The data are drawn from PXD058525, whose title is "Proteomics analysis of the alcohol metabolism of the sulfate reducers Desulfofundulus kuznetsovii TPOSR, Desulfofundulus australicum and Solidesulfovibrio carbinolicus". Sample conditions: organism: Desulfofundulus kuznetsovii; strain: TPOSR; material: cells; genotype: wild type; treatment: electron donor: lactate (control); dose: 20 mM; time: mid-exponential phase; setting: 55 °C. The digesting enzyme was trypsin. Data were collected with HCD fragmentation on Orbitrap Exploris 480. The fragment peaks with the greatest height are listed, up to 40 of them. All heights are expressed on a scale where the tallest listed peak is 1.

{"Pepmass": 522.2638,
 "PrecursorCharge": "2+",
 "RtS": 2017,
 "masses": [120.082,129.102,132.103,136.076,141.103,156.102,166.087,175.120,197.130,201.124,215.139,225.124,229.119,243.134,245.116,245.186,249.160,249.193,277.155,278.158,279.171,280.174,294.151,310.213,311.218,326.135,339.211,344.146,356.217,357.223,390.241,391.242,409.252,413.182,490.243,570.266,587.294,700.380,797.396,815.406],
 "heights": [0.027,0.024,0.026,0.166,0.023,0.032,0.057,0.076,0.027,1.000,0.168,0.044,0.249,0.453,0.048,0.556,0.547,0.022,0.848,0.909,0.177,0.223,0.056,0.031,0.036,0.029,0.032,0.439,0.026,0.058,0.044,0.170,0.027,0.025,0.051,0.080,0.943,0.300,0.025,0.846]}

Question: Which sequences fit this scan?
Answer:
1) DIDLPWER [very high]

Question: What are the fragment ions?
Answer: [(201.124, "a2"), (587.294, "y4"), (815.406, "y6"), (344.146, "b3"), (700.380, "y5"), (229.119, "b2"), (570.266, "y4-NH3"), (175.120, "y1"), (294.151, "y4 2+"), (490.243, "y3"), (326.135, "b3-H2O"), (797.396, "y6-H2O"), (413.182, "internal-PWE")]

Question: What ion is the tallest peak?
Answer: m/z 201.124 represents a2, namely the first 2 residues (DI), charge 1+, minus CO.

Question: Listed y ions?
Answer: y1, y3, y4, y5 and y6.

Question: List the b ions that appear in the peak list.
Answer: b2 and b3.